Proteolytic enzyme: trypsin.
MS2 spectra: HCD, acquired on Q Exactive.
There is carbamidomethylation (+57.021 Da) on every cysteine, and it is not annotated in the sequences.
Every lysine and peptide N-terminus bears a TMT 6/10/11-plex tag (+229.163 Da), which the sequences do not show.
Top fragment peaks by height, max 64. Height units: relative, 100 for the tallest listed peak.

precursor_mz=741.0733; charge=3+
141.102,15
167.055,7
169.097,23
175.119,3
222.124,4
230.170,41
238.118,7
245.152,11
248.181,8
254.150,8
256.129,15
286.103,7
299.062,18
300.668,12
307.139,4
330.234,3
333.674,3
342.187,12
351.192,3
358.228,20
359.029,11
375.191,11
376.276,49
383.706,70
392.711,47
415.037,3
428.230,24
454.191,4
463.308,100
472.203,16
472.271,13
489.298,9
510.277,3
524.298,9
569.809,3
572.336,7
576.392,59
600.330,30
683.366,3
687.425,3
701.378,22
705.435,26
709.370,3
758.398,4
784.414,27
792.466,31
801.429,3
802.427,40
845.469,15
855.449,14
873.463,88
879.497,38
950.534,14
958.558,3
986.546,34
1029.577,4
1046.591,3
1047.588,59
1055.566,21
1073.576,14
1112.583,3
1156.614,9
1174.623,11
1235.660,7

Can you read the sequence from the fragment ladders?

Neutral mass 2220.198 Da (precursor m/z 741.0733, 3+).

y fragments, read from the C-terminus, starting with one water and one proton (19.018):
y1 376.276: +357.258 = K(+229.16)
y2 463.308: +87.032 = S
y3 576.392: +113.084 = L/I
y4 705.435: +129.043 = E
y5 792.466: +87.031 = S
y6 879.497: +87.031 = S
y7 950.534: +71.037 = A
y8 1047.588: +97.054 = P
y10 1235.660: +188.072 = a gap, perhaps G + M, or S + T
MH+ - last y ion: 985.55 = a gap, left open

In the b series, reading runs from the N-terminus and begins at a proton (1.007):
b1 358.228: +357.221 = Q with the terminal +229.16
b2 472.271: +114.043 = N
b3 600.330: +128.059 = Q
b4 701.378: +101.048 = T
b5 802.427: +101.049 = T
b6 873.463: +71.036 = A
b7 986.546: +113.083 = L/I
b8 1073.576: +87.030 = S
b9 1174.623: +101.047 = T

Calculated mass 2220.200 Da; matched peptide QNQTTAISTPASSEISK. The masses do not tell L from I, so that choice is not read from the ladders.

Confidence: confident
Peak assignments: 463.308 -> y2; 873.463 -> b6; 576.392 -> y3; 1047.588 -> y8; 376.276 -> y1; 230.170 -> whole tag; 802.427 -> b5; 879.497 -> y6; 986.546 -> b7; 792.466 -> y5; 600.330 -> b3; 784.414 -> b5-H2O; 705.435 -> y4; 169.097 -> int(PA); 701.378 -> b4; 1055.566 -> b8-H2O; 358.228 -> b1; 472.203 -> int(PASSE); 256.129 -> int(PAS); 141.102 -> int(PA-CO); 845.469 -> a6; 950.534 -> y7; 1073.576 -> b8; 855.449 -> b6-H2O; 472.271 -> b2; 1174.623 -> b9; 1156.614 -> b9-H2O; 524.298 -> y8++; 572.336 -> a3; 238.118 -> int(PAS-H2O); 1235.660 -> y10; 1029.577 -> y8-H2O; 683.366 -> b4-H2O; 330.234 -> a1; 687.425 -> y4-H2O